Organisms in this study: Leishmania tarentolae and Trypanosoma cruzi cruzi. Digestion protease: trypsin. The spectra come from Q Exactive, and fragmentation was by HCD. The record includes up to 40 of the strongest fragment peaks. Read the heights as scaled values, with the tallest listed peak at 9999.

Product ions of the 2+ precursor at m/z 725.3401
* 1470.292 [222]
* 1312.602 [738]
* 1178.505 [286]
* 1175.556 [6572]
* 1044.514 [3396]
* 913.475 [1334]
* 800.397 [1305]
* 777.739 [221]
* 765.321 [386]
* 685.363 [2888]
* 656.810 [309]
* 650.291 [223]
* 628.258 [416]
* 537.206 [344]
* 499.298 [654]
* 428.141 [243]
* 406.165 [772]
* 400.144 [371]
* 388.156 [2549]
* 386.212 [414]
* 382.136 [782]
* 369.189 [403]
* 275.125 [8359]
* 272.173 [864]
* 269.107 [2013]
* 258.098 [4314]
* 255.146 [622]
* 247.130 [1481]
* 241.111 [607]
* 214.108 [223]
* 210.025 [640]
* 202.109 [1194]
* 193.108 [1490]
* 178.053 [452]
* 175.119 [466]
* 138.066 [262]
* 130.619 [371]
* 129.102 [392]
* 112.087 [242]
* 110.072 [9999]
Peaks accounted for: 175.119 = y1 +R | 272.173 = y2 +P | 386.212 = y3 +N | 499.298 = y4 +I | 685.363 = y6 +GE | 800.397 = y7 +D | 913.475 = y8 +I | 1044.514 = y9 +M | 1175.556 = y10 +M | 1312.602 = y11 +H | 656.810 = y11^2 | 275.125 = b2 +HH | 406.165 = b3 +M | 537.206 = b4 +M | 650.291 = b5 +I | 765.321 = b6 +D | 1178.505 = b10 | 255.146 = y2-17 | 369.189 = y3-17 | 388.156 = b3-18 | 247.130 = a2 | 241.111 = int HM-28 | 269.107 = int HM | 400.144 = int HMM | 110.072 = imm. H | 112.087 = imm. R-17
Matches:
1. HHMMIDGEINPR (confidence 99%)
Elemental formula: C60H96N20O18S2
Error: +0.2 ppm
Explained intensity: 81%
Bonds covered: 10 of 11
Protein's organism: Leishmania tarentolae
Residues the ladder does not order: G7-E8